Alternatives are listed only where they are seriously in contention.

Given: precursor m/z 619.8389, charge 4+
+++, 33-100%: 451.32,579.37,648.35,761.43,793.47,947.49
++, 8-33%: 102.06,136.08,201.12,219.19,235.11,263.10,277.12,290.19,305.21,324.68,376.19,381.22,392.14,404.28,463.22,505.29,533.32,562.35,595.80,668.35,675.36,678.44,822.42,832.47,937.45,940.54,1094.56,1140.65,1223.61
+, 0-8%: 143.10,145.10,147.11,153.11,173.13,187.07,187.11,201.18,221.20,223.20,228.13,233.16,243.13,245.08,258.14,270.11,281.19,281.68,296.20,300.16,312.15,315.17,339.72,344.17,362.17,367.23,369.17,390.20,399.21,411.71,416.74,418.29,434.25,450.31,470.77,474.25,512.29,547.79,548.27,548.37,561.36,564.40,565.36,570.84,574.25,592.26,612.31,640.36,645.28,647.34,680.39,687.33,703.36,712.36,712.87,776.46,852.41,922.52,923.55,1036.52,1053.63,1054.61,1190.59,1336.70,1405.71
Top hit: [+304.2054]-VEDIADFELSLFDVQK[+304.2054]
Estimated confidence: 0.99
Chemical formula: C99[13C]14H178N24[15N]2O35 | Intensity explained: 67% | Cleavages seen: 15 of 15 | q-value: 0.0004 | Taxon: Phaeodactylum tricornutum | Measured neutral mass: 2475.326 Da | Order not shown by the fragments: none
Fragment ions: y(1) = 451.32; y(2) = 579.37; y(2)^2 = 290.19; y(3) = 678.44; y(3)^2 = 339.72; y(4) = 793.47; y(5) = 940.54; y(5)^2 = 470.77; y(6) = 1053.63; y(7) = 1140.65; b(1) = 404.28; b(2) = 533.32; b(3) = 648.35; b(4) = 761.43; b(5) = 832.47; b(6) = 947.49; b(7) = 1094.56; b(8) = 1223.61; b(9) = 1336.70; y(2)-18 = 561.36; y(2)-17 = 562.35; y(2)-17^2 = 281.68; y(5)-18 = 922.52; b(10)-18 = 1405.71; int. LS-28 = 173.13; int. AD = 187.07; int. LS = 201.12; int. VQ = 228.13; int. DF-28 = 235.11; int. EL = 243.13; int. ED = 245.08; int. DF = 263.10; int. FE = 277.12; int. DIA = 300.16; int. FDV = 362.17; int. LFD = 376.19; int. FEL = 390.20; int. DFE = 392.14; imm E = 102.06; tag ion = 305.21

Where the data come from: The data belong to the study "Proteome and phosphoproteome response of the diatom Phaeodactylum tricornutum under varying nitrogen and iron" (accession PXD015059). The biological material was derived from Phaeodactylum tricornutum. Recorded for this sample: material: cells. The proteins were cleaved with trypsin. Instrument: LTQ Orbitrap Velos.